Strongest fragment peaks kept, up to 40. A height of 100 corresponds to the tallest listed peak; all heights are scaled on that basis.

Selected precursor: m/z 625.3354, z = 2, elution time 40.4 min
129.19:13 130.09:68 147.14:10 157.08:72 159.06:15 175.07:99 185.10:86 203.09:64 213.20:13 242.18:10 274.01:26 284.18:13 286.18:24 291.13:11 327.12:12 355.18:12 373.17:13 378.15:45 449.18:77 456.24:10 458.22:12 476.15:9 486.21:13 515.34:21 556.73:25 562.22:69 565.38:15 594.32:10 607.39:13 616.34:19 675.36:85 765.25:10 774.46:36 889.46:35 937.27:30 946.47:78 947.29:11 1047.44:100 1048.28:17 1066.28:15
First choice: TTTGDVLIASGSK
Conf.: confident
Molecular formula: C52H92N14O21
Calculated monoisotopic mass: 1248.6561 Da
Intensity explained: 71%
Protein match: Uncharacterized protein (SPN3US_0060, G5DEF3)
Species: Salmonella phage
What each peak is:
129.19 13 unknown
130.09 68 unknown
147.14 10 y1+
157.08 72 unknown
159.06 15 unknown
175.07 99 a2+
185.10 86 b2-H2O+
203.09 64 b2+
213.20 13 unknown
242.18 10 unknown
274.01 26 y3-NH3+
284.18 13 unknown
286.18 24 b3-H2O+
291.13 11 y3+
327.12 12 unknown
355.18 12 unknown
373.17 13 unknown
378.15 45 y4+
449.18 77 y5+
456.24 10 unknown
458.22 12 b5-H2O+
476.15 9 b5+
486.21 13 unknown
515.34 21 y11-H2O++
556.73 25 unknown
562.22 69 y6+
565.38 15 unknown
594.32 10 unknown
607.39 13 unknown
616.34 19 parent-H2O++
675.36 85 y7+
765.25 10 unknown
774.46 36 y8+
889.46 35 y9+
937.27 30 unknown
946.47 78 y10+
947.29 11 y10+ iso1
1047.44 100 y11+
1048.28 17 y11+ iso1
1066.28 15 unknown

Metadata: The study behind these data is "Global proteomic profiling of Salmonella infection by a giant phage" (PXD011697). The biological material was derived from Salmonella phage SPN3US. Recorded for this sample: material: cells; medium: M9CA medium with glucose. Enzymatic digestion was performed using trypsin. Tandem mass spectra were obtained on Orbitrap Fusion Lumos. Fragment tolerance: 0.5 m/z.